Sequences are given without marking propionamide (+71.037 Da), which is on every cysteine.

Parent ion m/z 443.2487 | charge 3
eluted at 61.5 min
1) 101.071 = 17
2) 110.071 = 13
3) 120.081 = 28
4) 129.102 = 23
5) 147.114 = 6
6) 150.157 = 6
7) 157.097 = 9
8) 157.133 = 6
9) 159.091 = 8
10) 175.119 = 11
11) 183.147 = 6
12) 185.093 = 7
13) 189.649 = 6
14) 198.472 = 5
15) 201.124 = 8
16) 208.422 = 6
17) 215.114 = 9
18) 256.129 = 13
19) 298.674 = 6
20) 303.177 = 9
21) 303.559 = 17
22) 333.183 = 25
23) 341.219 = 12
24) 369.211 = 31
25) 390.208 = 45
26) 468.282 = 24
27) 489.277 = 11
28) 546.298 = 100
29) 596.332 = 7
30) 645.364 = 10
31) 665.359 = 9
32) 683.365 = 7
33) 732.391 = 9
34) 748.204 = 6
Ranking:
#1 PSAIVQSVGVSAGR (prob. 0.99)
Modified residues: none; Formula: C56H98N18O19; Calculated monoisotopic mass: 1326.7256 Da; Precursor error: -1.0 ppm; Cleavages seen: 11 of 13; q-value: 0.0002; Observed mass: 1326.724 Da; Peptide ends: one end was not made by the enzyme; Residues whose order the peaks leave open: P1-S2, A12-G13
What each peak is: Q immonium 101.071, a2 157.097, y1 175.119, b2 185.093, y2-NH3 215.114, b3 256.129, y3 303.177, a4 341.219, b4 369.211, y4 390.208, b5 468.282, y5 489.277, y6 546.298, b6 596.332, y7 645.364, b7-H2O 665.359, b7 683.365, y8 732.391

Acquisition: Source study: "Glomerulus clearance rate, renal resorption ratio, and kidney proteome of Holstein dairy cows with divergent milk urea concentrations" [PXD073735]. Origin (species): Bos taurus. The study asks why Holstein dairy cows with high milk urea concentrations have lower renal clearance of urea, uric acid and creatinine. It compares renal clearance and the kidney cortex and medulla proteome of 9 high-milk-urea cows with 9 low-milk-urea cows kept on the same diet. The sample: strain: German Holstein; material: kidney cortex and medulla; medium: total mixed ration, 15% crude protein. The peptides come from proteins digested with trypsin. The measurements were made on Q Exactive HF.